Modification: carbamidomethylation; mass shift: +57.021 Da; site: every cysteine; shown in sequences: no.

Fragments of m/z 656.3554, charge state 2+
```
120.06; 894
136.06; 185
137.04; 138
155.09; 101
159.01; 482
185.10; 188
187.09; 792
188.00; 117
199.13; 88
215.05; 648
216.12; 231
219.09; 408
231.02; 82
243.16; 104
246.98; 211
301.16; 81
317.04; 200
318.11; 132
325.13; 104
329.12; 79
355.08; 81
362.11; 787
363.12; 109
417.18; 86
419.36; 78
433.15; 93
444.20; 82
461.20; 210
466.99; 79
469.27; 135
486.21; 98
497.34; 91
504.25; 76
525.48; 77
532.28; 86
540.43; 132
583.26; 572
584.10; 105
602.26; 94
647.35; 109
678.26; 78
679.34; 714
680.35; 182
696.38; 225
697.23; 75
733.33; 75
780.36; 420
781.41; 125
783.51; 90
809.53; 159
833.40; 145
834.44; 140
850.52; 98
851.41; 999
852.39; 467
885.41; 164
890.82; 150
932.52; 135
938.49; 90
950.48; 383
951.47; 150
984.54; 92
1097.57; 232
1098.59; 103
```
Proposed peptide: DVFVATPINAEK[Label:13C(6)15N(2)] (secure, 99%)
Formula: C53[13C]6H94N12[15N]2O19 | Precursor error: +0.1 ppm | Explained intensity: 59% | Bond coverage: 8 of 11 | Species: Saccharomyces cerevisiae
Fragment matches: imm(F) at 120.06 | y1 at 155.09 | a2 at 187.09 | b2 at 215.05 | y3 at 355.08 | b3 at 362.11 | b3 isotope at 363.12 | a4 at 433.15 | b4 at 461.20 | y9-H2O^2 at 466.99 | y4 at 469.27 | a5 at 504.25 | b5 at 532.28 | prec-H2O^2 at 647.35 | y6 at 679.34 | y6 isotope at 680.35 | y7 at 780.36 | y7 isotope at 781.41 | y8-H2O at 833.40 | y8 at 851.41 | y8 isotope at 852.39 | y9-H2O at 932.52 | y9 at 950.48 | y9 isotope at 951.47 | y10 at 1097.57 | y10 isotope at 1098.59

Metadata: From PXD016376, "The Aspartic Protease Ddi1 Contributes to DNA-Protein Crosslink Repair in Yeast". The sample derives from Saccharomyces cerevisiae. Conditions of this sample: material: chromatin fraction. The proteins underwent trypsin digestion. Measured on Orbitrap Fusion (HCD). Fragment m/z values are accurate only to about 0.5.